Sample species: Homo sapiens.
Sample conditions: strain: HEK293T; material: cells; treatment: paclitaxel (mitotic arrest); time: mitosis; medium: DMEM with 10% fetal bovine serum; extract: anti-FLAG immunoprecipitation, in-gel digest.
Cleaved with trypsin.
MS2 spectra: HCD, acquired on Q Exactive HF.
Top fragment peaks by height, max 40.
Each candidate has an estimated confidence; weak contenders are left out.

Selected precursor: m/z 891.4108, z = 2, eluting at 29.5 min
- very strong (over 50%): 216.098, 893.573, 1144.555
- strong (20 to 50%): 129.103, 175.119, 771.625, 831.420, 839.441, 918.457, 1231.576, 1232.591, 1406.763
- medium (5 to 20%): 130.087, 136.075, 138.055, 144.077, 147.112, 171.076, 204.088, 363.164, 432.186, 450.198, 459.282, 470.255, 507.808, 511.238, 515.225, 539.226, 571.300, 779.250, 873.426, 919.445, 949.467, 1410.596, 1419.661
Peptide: [+57.0215]-TGFSTSPESPYTHWK [moderate]
Precursor neutral mass: 1780.807 Da
Peak annotations:
y1-H2O: 129.103
y1-NH3: 130.087
immonium Y: 136.075
y1: 147.112
b2: 216.098
b3: 363.164
b4-H2O: 432.186
b4: 450.198
y3: 470.255
y4: 571.300
y6: 831.420
y7: 918.457
y9: 1144.555
y10: 1231.576
y12: 1419.661